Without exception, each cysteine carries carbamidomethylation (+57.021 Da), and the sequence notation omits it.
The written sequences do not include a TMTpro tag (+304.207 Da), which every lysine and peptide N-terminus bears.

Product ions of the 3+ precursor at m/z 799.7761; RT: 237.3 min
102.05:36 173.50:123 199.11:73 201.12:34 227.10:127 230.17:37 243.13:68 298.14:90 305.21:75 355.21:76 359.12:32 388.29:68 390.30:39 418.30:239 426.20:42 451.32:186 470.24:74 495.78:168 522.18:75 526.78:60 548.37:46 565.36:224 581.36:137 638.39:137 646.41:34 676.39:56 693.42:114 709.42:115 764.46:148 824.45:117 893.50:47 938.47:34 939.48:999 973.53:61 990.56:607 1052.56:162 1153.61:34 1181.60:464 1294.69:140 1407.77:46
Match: IYGADDIELLPEAQNK
Confidence: confident, 99%
Runners-up: -
Mods: only the fixed ones | Elemental formula: C95[13C]14H175N21[15N]4O34 | Mass error: -0.8 ppm | Backbone bonds with an ion: 15 of 15 | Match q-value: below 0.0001 | From protein: C-1-tetrahydrofolate synthase, cytoplasmic (Mthfd1, Q922D8) | Location: 833-848 | Precursor neutral mass: 2396.306 Da | Order not fixed by the main ion series: none
Fragment matches:
imm(E) 102.05
internal PE-CO 199.11
internal PE 227.10
internal IE 243.13
internal PEA 298.14
tag ion 305.21
internal GADD 359.12
a1+ 390.30
b1+ 418.30
internal PEAQ 426.20
y1+ 451.32
y6++ 495.78
y2+ 565.36
b2+ 581.36
b3+ 638.39
y3-NH3+ 676.39
y3+ 693.42
b4+ 709.42
y4+ 764.46
b5+ 824.45
y5+ 893.50
b6+ 939.48
y6-NH3+ 973.53
y6+ 990.56
b7+ 1052.56
a8+ 1153.61
b8+ 1181.60
b9+ 1294.69
b10+ 1407.77

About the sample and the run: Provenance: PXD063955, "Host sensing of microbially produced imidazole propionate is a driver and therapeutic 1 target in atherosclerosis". This sample is of Mus musculus origin. Digested with trypsin. Note that the data were acquired on Orbitrap Fusion with HCD fragmentation.